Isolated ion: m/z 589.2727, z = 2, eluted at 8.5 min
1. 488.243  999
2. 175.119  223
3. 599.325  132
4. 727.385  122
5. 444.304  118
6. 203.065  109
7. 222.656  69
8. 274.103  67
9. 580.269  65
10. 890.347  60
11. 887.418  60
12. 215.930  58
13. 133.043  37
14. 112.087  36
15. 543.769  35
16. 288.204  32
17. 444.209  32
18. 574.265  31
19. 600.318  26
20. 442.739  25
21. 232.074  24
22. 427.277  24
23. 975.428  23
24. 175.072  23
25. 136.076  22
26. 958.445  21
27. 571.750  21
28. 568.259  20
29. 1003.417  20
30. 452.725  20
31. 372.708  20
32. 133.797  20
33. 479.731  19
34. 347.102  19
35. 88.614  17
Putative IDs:
1. SDAC(+57.02)QGDRIR (0.99)
Modifications: carbamidomethylation on C4; Formula: C44H76N18O18S; Calculated mass: 1176.5306 Da; Intensity explained: 87%; Cleavages seen: 6 of 9; Protein match: Zn-containing alcohol dehydrogenase (FRAAL4829, Q0RGB8); Taxon: Frankia alni; Measured neutral mass: 1176.531 Da; Order not fixed by the main ion series: S1-D2, Q5-D7
Peak assignments: 175.119 -> y1, 288.204 -> y2, 444.304 -> y3, 372.708 -> y6++, 452.725 -> y7++, 488.243 -> y8++, 203.065 -> b2, 274.103 -> b3, 890.347 -> b8, 1003.417 -> b9, 427.277 -> y3-NH3, 599.325 -> y5-NH3, 727.385 -> y6-NH3, 887.418 -> y7-NH3, 444.209 -> y7-NH3++, 958.445 -> y8-NH3, 479.731 -> y8-NH3++, 175.072 -> a2, 975.428 -> a9, 580.269 -> p-H2O++, 232.074 -> int. AC(+57.02), 347.102 -> int. DAC(+57.02), 112.087 -> imm(R-NH3), 133.043 -> imm(C(cam))

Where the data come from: Derived from Frankia alni ACN14a. Conditions of this sample: strain: ACN14a. Proteins were subjected to digestion with trypsin. The experiment used Q Exactive as its mass spectrometer.